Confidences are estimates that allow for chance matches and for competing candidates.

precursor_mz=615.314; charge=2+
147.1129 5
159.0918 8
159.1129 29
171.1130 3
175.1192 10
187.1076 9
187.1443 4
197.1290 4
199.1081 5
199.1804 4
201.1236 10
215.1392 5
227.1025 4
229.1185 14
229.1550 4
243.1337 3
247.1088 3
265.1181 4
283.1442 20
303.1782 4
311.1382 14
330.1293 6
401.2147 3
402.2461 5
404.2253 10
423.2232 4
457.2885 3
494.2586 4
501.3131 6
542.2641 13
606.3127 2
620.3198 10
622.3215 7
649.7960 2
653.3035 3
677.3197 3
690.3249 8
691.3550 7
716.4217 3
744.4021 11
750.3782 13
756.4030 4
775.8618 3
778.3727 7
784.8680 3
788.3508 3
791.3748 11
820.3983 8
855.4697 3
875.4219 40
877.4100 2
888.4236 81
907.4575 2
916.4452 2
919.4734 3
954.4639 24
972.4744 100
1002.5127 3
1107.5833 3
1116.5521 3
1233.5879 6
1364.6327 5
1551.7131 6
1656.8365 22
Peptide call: LDIPTGMTPER
ID confidence: 99%
Competing matches: none close
Calculated monoisotopic mass: 1228.6122 Da; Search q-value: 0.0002; Residues the ladder does not order: L1-D2, G6-T8, P9-E10
Labelled peaks: {"888.4236": "y8", "229.1185": "b2", "791.3748": "y7", "175.1192": "y1", "201.1236": "a2", "690.3249": "y6", "401.2147": "y3", "606.3127": "p-H2O(2+)"}

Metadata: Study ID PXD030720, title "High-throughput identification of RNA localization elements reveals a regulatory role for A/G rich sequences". In terms of species, the sample is from Mus musculus. Recorded for this sample: material: RNA pull-down eluate from differentiated neuronal cell lysate; extract: desthiobiotinylated RNA affinity purification. Protease used: trypsin. Mass spectrometer used: Q Exactive HF. The peak lists were processed by MaxQuant, which moves fragments of known charge to their 1+ m/z.